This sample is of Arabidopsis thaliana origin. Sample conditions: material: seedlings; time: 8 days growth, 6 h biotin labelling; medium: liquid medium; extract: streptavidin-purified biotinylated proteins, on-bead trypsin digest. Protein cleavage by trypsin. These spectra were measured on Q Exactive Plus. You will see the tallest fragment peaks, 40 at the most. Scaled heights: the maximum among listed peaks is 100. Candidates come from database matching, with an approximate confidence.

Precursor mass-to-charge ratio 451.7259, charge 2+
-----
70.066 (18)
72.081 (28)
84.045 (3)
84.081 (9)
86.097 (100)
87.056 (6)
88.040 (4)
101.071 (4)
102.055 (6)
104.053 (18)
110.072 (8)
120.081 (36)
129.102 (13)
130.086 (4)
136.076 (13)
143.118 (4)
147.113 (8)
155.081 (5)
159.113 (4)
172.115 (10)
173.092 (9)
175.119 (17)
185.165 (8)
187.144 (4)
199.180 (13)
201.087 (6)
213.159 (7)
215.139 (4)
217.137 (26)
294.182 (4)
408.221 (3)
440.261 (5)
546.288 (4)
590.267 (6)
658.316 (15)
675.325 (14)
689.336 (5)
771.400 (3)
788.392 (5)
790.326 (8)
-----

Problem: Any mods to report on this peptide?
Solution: No, none to report.

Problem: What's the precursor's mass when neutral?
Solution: The neutral mass is 901.437 Da, from (m/z − 1.00728) × 2.

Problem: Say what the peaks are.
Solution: y1 +K = 147.113, y2 +F = 294.182, y3 +N = 408.221, y5 +SY = 658.316, y6 +I = 771.400, y1-H2O = 129.102, y1-NH3 = 130.086, a2 = 217.137, immonium K-NH3 = 84.081, immonium L/I = 86.097, immonium N = 87.056, immonium M = 104.053, immonium F = 120.081, immonium Y = 136.076

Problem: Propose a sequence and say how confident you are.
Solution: MISYNFK
How sure: high, 98%
Alternative assignments: none close

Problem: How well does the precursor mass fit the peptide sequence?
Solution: The m/z calculates to 451.7257, so the error is +0.5 ppm.

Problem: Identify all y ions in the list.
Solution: y1, y2, y3, y5 and y6.